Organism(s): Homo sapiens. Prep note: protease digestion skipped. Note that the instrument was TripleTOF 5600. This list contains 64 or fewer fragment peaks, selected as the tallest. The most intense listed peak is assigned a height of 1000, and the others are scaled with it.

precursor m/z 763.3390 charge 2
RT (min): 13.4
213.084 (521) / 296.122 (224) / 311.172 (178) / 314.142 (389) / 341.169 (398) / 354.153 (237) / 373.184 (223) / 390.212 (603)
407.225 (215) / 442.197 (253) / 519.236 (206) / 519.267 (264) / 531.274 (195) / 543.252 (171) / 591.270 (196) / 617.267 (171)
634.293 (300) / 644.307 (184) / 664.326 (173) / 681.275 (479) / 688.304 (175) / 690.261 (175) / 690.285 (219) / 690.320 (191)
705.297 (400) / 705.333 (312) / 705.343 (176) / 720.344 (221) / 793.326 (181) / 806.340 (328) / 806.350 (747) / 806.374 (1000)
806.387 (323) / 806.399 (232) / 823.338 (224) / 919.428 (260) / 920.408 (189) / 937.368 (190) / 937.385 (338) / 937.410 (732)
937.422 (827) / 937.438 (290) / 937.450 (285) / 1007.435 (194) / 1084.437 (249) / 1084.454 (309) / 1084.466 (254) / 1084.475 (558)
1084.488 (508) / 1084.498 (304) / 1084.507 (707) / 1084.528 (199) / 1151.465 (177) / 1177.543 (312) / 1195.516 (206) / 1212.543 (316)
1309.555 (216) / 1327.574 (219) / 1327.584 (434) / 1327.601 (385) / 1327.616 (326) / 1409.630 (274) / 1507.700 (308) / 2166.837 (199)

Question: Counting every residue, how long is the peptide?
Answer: Its length is 13 residues.

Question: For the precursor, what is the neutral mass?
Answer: The neutral mass is 1524.663 Da, from (m/z − 1.00728) × 2.

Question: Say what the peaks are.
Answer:
mz,ion
390.212,y(3)
519.267,y(4)
634.293,y(5)
705.333,y(6)
806.374,y(7)
937.410,y(8)
1084.475,y(9)
1212.543,y(10)
1327.574,y(11)
314.142,b(3)
442.197,b(4)
1007.435,b(9)
373.184,y(3)-17
617.267,y(5)-17
688.304,y(6)-17
919.428,y(8)-18
920.408,y(8)-17
1195.516,y(10)-17
1309.555,y(11)-18
296.122,b(3)-18

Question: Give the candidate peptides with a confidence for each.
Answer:
1. TPDQFMTADETRN [firm]

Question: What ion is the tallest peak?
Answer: The ion y(7) accounts for m/z 806.374: the last 7 residues (TADETRN), charge 1+.

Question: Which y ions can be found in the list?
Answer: y3, y4, y5, y6, y7, y8, y9, y10 and y11.